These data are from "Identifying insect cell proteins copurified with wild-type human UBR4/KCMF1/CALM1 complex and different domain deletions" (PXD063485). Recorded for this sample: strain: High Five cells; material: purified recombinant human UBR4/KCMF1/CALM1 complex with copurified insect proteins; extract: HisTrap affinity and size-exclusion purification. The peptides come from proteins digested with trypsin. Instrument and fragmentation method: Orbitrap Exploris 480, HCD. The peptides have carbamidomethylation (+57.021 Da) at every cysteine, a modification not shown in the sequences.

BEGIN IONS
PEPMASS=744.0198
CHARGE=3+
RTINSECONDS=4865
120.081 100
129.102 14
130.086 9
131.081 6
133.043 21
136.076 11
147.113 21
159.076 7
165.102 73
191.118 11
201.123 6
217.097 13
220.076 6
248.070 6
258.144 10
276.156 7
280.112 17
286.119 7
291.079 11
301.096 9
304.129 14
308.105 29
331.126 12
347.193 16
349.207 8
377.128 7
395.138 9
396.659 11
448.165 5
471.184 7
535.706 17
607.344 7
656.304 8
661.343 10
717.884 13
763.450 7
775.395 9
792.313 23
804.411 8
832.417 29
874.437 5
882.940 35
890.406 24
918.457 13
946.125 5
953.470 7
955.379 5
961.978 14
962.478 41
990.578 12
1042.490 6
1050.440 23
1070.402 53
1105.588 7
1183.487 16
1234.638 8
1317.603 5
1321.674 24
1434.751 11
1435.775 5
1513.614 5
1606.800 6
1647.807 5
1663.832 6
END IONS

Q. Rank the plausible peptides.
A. FCSATGGDLSEDNLRFLAEK [0.99]

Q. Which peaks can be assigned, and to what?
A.
120.081	immonium F
129.102	y1-H2O
130.086	y1-NH3
131.081	internal-SA-CO
133.043	immonium C(cam)
147.113	y1
159.076	internal-SA
201.123	internal-LS
220.076	internal-CS-CO
248.070	internal-CS
258.144	y2-H2O
276.156	y2
280.112	a2
308.105	b2
331.126	internal-TGGD
347.193	y3
377.128	b3-H2O
395.138	b3
448.165	b4-H2O
607.344	y5
661.343	y11++
717.884	y12++
763.450	y6
775.395	y13++
832.417	y15++
874.437	y16-NH3++
882.940	y16++
918.457	y17++
953.470	y18-NH3++
961.978	y18++
990.578	y8
1042.490	b19++
1105.588	y9
1234.638	y10
1321.674	y11
1434.751	y12
1606.800	y14
1663.832	y15

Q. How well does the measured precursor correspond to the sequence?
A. The computed m/z is 744.0197; the error is therefore +0.2 ppm.

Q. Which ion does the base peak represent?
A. The peak at m/z 120.081 is assigned to immonium F, which represents the immonium ion of phenylalanine.

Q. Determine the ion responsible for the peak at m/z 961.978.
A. The identity of the m/z 961.978 peak is y18++: the last 18 residues (SATGGDLSEDNLRFLAEK), charge 2+.